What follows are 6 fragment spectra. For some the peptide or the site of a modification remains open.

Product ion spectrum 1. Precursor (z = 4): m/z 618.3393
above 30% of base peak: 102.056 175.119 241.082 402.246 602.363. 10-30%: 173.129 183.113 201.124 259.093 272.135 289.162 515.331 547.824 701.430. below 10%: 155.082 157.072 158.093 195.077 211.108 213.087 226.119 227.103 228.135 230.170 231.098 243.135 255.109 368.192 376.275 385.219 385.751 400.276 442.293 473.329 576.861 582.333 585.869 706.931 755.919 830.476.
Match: [TMT6plex]-K[TMT6plex]NS[Phospho]LISSLEEEVSILNR as its M+1 isotope
Match confidence: very strong
Calculated mass: 2468.3293 Da; Cleavages seen: 9 of 16
Marked peaks:
m/z 102.06: imm. E
m/z 158.09: y1-17
m/z 173.13: int. IS-28
m/z 175.12: y1
m/z 183.11: int. IS-18
m/z 201.12: int. IS
m/z 228.14: int. LN
m/z 230.17: whole tag
m/z 231.10: int. EE-28
m/z 241.08: int. EE-18
m/z 243.14: int. LE
m/z 259.09: int. EE
m/z 272.14: y2-17
m/z 289.16: y2
m/z 385.22: y3-17
m/z 385.75: b3-98^2
m/z 402.25: y3
m/z 442.29: b4-98^2
m/z 515.33: y4
m/z 547.82: b5^2
m/z 582.33: b6-18^2
m/z 585.87: b7-98^2
m/z 602.36: y5
m/z 701.43: y6
m/z 706.93: b9-98^2
m/z 755.92: b9^2
m/z 830.48: y7

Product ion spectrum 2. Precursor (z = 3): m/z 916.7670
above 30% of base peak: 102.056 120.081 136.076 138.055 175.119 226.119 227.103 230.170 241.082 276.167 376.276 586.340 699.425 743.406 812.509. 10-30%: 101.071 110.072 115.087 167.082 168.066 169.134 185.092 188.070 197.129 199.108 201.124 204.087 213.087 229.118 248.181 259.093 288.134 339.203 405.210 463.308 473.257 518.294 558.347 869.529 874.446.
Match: unidentified

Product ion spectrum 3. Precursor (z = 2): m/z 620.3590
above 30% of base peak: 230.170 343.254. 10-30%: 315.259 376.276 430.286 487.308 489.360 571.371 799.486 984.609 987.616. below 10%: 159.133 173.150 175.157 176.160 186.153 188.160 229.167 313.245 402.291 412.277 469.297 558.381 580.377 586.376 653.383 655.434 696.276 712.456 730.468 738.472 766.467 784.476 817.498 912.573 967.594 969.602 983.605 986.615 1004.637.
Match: [TMT6plex]-LSGPS[Phospho]LK[TMT6plex]
Match confidence: strong
Calculated mass: 1238.7041 Da; Error: -0.6 ppm; Cleavages seen: 5 of 6
Marked peaks:
m/z 230.17: whole tag
m/z 315.26: a1
m/z 343.25: b1
m/z 376.28: y1
m/z 402.29: a2
m/z 412.28: b2-18
m/z 430.29: b2
m/z 469.30: b3-18
m/z 487.31: b3
m/z 489.36: y2
m/z 558.38: y3-98
m/z 571.37: p-98^2
m/z 653.38: b5-98
m/z 655.43: y4-98
m/z 712.46: y5-98
m/z 766.47: b6-98
m/z 799.49: y6-98

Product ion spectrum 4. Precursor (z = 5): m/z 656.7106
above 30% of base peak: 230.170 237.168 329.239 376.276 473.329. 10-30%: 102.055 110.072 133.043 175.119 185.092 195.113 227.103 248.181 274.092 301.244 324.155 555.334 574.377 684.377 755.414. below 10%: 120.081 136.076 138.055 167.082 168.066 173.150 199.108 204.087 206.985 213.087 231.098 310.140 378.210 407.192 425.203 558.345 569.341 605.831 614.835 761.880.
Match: none found

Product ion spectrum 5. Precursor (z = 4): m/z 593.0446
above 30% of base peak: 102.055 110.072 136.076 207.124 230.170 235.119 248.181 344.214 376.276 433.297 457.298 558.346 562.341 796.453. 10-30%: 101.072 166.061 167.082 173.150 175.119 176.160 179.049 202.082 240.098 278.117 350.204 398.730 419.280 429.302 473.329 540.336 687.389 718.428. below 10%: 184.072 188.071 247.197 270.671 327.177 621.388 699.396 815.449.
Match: [TMT6plex]-NLTEQNS[Phospho]YSNIPHEGK[TMT6plex]
Match confidence: weak
Other contenders: [TMT6plex]-NLTEQNSYS[Phospho]NIPHEGK[TMT6plex], weak
The doubt is over which residue is modified.
Marked peaks (first sequence):
m/z 101.07: imm. Q
m/z 102.06: imm. E
m/z 110.07: imm. H
m/z 136.08: imm. Y
m/z 184.07: int. SN-18
m/z 202.08: int. SN
m/z 207.12: int. PH-28
m/z 230.17: whole tag
m/z 235.12: int. PH
m/z 344.21: b1
m/z 350.20: y4^2
m/z 376.28: y1
m/z 398.73: y5^2
m/z 429.30: a2
m/z 433.30: y2
m/z 457.30: b2
m/z 540.34: b3-18
m/z 558.35: b3
m/z 562.34: y3
m/z 687.39: b4
m/z 699.40: y4
m/z 796.45: y5
m/z 815.45: b5

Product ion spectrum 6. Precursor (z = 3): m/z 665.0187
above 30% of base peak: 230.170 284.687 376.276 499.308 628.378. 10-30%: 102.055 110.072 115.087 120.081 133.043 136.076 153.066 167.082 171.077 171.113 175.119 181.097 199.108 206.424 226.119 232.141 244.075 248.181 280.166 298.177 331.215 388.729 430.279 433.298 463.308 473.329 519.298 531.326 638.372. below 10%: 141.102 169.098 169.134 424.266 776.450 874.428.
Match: not identified

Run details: Sample: Homo sapiens. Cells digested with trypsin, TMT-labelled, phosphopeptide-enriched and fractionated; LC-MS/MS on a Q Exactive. Instrument | Q Exactive.